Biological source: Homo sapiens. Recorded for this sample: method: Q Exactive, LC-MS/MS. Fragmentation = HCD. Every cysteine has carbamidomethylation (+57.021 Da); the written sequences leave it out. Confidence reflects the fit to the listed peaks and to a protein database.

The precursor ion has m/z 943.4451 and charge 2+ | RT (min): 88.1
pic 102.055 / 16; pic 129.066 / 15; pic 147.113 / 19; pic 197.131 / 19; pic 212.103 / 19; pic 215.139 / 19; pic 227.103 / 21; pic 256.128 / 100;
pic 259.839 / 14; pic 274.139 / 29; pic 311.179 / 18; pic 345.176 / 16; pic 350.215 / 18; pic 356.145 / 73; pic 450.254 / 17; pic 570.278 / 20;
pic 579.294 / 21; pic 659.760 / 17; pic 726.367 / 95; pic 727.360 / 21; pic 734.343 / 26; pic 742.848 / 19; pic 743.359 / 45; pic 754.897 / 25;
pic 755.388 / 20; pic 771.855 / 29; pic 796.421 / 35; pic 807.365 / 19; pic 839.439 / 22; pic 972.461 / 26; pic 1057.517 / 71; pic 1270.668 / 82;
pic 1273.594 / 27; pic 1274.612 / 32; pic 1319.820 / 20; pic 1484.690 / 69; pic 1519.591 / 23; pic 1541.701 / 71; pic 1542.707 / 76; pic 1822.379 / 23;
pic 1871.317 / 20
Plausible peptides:
#1 SSVAGPNSESMIFETTTK (0.99)
Mods: none; Elemental formula: C79H128N20O31S; Theoretical neutral mass: 1884.8775 Da; Error: -1.0 ppm; Matched intensity: 53%; Bonds covered: 10 of 17; Protein: Nuclear pore complex protein Nup133 (NUP133, Q8WUM0); Organism: Homo sapiens; Order not fixed by the main ion series: S1-V3, P6-N7, S8-E9, S10-M11
Marked peaks: 147.113 [y1] | 450.254 [y4] | 579.294 [y5] | 726.367 [y6] | 839.439 [y7] | 1057.517 [y9] | 1273.594 [y11] | 1484.690 [y13] | 742.848 [y13 2+] | 1541.701 [y14] | 274.139 [b3] | 345.176 [b4] | 734.343 [y13-NH3 2+] | 256.128 [b3-H2O] | 129.066 [internal AG] | 212.103 [internal PN] | 102.055 [immonium E] | 1542.707 [y14 isotope]